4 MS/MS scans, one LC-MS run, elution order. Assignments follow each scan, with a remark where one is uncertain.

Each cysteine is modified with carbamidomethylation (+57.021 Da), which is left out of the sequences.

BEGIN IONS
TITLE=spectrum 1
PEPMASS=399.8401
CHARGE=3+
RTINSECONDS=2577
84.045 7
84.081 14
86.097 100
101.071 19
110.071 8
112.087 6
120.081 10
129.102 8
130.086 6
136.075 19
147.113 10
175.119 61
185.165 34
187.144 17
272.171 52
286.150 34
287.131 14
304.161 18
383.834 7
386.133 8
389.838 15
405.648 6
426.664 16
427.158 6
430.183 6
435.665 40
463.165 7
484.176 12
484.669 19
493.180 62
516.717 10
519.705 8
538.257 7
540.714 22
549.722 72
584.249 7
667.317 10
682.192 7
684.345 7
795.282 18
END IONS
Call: VLDVNEGEER with a calcium ion in place of two protons (+37.947 Da); the site is not settled
Conf.: 90%
Runners-up: none close
Protein's organism: Bacillus atrophaeus; Measured neutral mass: 1196.498 Da
Peak assignments: 86.097 = L/I immonium | 549.722 = y9 2+ | 493.180 = y8 2+ | 175.119 = y1 | 435.665 = y7 2+ | 185.165 = a2 | 286.150 = y2-H2O | 540.714 = y9-H2O 2+ | 484.669 = y8-NH3 2+ | 304.161 = y2 | 426.664 = y7-H2O 2+ | 484.176 = y8-H2O 2+ | 386.133 = y6 2+ | 84.045 = E-H2O immonium | 427.158 = y7-NH3 2+ | 112.087 = R-NH3 immonium

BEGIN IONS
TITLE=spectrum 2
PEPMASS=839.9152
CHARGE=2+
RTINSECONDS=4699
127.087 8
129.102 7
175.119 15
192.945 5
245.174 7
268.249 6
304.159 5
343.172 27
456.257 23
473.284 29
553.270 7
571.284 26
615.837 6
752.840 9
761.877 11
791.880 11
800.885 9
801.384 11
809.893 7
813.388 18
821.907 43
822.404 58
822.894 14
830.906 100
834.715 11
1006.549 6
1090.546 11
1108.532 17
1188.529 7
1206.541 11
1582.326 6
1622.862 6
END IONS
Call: RADLDAQLVADNIAR and a calcium ion in place of two protons (+37.947 Da), position not fixed by the fragments
Conf.: 40%
Runners-up: other [60%]
Measured neutral mass: 1677.816 Da
Peak assignments: 830.906 = p-H2O 2+ | 473.284 = y4 | 343.172 = b3 | 571.284 = b5 | 456.257 = b4 | 1108.532 = y10 | 175.119 = y1 | 1206.541 = b11 | 1188.529 = b11-H2O | 553.270 = b5-H2O

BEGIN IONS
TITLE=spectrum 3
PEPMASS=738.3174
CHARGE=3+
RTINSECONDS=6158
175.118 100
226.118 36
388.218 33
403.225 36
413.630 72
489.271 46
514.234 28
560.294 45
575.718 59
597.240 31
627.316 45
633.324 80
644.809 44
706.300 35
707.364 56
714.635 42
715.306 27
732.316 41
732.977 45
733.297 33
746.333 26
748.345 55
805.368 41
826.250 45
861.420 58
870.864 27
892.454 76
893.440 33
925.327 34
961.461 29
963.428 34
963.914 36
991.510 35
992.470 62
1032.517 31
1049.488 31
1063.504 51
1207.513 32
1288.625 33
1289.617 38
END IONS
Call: ASENAEADVPQAMIDTELDR with a calcium ion in place of two protons (+37.947 Da) (unlocalised)
Conf.: 90%
Runners-up: none close
Protein's organism: Bacillus atrophaeus; Measured neutral mass: 2211.930 Da
Peak assignments: 175.118 = y1 | 633.324 = y5 | 992.470 = y8 | 861.420 = y7 | 748.345 = y6 | 1063.504 = y9 | 826.250 = b8 | 644.809 = y11 2+ | 714.635 = y19 3+ | 732.316 = p-H2O 3+ | 403.225 = y3 | 226.118 = int. PQ | 925.327 = b9 | 963.428 = y17 2+ | 1288.625 = y11 | 870.864 = y15 2+

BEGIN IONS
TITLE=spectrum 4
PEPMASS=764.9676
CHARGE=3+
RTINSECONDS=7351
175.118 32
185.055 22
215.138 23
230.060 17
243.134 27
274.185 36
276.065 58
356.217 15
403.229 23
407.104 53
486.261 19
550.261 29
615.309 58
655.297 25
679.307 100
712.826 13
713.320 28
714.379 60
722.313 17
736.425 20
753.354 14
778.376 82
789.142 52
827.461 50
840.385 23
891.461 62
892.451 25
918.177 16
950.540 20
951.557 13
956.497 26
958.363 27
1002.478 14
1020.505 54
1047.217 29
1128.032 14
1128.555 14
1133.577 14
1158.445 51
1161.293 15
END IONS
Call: CDMVDDEELLELVEM(ox)EVR, carrying an iron(III) ion in place of three protons (+52.911 Da) at an undetermined site
Conf.: 90%
Runners-up: none close
Protein's organism: Bacillus atrophaeus; Measured neutral mass: 2291.881 Da
Peak assignments: 679.307 = y5 | 778.376 = y6 | 891.461 = y7 | 714.379 = y6-CH4SO | 615.309 = y5-CH4SO | 276.065 = b2 | 1020.505 = y8 | 407.104 = b3 | 789.142 = b6 | 827.461 = y7-CH4SO | 274.185 = y2 | 175.118 = y1 | 550.261 = y4 | 1047.217 = b8 | 243.134 = int. EL | 956.497 = y8-CH4SO | 215.138 = int. EL-CO | 403.229 = y3 | 918.177 = b7 | 356.217 = int. ELL | 1002.478 = y8-H2O | 1133.577 = y9

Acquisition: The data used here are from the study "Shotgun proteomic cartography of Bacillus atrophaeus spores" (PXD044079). Taxon: Bacillus atrophaeus ATCC 9372. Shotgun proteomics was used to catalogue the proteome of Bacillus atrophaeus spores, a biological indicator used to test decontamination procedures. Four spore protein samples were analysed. Sample conditions: strain: ATCC 9372; material: spores; extract: SDS-PAGE single band, trypsin digest. Enzyme: trypsin. The mass spectrometer used for acquisition was Q Exactive HF.